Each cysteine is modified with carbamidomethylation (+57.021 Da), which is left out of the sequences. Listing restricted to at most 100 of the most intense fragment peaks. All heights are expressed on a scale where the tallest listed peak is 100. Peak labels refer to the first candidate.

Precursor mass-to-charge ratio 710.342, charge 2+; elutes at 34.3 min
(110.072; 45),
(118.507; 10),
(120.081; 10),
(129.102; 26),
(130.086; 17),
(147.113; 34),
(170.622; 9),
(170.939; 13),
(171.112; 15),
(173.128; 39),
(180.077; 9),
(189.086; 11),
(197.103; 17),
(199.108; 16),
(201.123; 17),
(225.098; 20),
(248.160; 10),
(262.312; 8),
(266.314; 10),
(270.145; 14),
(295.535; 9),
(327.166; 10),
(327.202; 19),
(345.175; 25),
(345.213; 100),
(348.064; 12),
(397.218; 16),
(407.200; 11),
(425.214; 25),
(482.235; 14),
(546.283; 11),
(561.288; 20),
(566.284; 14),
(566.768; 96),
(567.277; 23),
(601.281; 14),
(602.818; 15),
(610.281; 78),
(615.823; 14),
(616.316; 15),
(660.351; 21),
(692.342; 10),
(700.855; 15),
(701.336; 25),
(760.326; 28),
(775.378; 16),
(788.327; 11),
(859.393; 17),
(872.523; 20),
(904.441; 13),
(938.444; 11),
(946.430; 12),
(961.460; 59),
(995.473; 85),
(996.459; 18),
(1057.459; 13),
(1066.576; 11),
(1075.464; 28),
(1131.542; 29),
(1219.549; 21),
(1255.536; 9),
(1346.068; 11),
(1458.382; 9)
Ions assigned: 147.113: y1 | 248.160: y2 | 345.213: y3 | 561.288: y5 | 660.351: y6 | 775.378: y7 | 938.444: y8 | 995.473: y9 | 566.768: y10++ | 1219.549: y11 | 610.281: y11++ | 201.123: b2 | 425.214: b4 | 482.235: b5 | 760.326: b7 | 859.393: b8 | 946.430: b9 | 1075.464: b10 | 129.102: y1-H2O | 130.086: y1-NH3 | 327.202: y3-H2O | 601.281: y11-H2O++ | 270.145: b3-H2O | 407.200: b4-H2O | 1057.459: b10-H2O | 173.128: a2 | 397.218: a4 | 701.336: precursor-H2O++ | 171.112: internal PT-CO | 197.103: internal SH-CO | 199.108: internal PT | 225.098: internal SH | 110.072: immonium H
Best match: SLSHGYDVSEPTK, 99%
Formula: C61H94N16O23
Calculated monoisotopic mass: 1418.6678 Da
Species: Marchantia polymorpha
Measured neutral mass: 1418.669 Da
Specificity: one end was not made by the enzyme
Order taken from the database: S1-L2

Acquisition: Species: Marchantia polymorpha. Sample details: run type: fraction series; material: thallus with rhizoids; pooled conditions: Tak-1, Tak-2, Mpfer-1, Mpmri-1; extract: strong cation exchange fractionation; fraction: SCX fraction 6. The protease used was trypsin. Spectra were acquired by HCD fragmentation; the instrument was Q Exactive Plus.